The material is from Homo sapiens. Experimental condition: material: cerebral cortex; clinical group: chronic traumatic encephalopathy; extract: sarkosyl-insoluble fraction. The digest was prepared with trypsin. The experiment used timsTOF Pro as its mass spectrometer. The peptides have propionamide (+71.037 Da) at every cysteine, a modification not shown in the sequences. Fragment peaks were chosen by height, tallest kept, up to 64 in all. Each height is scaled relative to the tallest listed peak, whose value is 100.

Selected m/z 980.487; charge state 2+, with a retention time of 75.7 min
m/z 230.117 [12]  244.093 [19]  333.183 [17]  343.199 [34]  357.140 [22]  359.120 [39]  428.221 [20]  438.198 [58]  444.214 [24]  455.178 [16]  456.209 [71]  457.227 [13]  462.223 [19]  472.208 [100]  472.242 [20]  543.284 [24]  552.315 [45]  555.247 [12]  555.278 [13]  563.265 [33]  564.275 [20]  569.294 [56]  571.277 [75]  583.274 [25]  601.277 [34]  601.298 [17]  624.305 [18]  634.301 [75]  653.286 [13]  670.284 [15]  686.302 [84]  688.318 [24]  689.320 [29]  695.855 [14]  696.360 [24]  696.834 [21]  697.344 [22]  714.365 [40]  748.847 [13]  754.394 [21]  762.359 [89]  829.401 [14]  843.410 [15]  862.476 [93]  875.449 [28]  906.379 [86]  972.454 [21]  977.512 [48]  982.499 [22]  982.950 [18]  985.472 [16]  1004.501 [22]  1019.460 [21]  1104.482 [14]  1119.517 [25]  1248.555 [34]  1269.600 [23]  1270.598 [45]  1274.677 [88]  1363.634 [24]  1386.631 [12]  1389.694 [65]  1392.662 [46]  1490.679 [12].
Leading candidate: NEDLVDPSLDPNVYITR - 99%
Elemental formula: C85H134N22O31
Calculated mass: 1958.9585 Da
Intensity explained: 33%
Bond coverage: 8 of 16
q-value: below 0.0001
Protein: Netrin receptor UNC5A (UNC5A, Q6ZN44)
Order not fixed by the main ion series: N1-E2, P7-L9, P11-V13, Y14-R17
Peak labels: b2 at 244.093, b3 at 359.120, b4-NH3 at 455.178, EDLV internal at 457.227, b4 at 472.208, y4 at 552.315, b5 at 571.277, PSLDPN internal at 624.305, b6 at 686.302, y7 at 862.476, y8 at 977.512, y11 at 1274.677, y12 at 1389.694
Likely interfering peptide: TQLEELEDELQATEDAK [z=2] - b3 at 343.199, y4 at 462.223, b4 at 472.242, y5 at 563.265, y6 at 634.301, b6 at 714.365, y7 at 762.359, b7 at 843.410, y8 at 875.449, y10 at 1119.517, y11 at 1248.555, y13 at 1490.679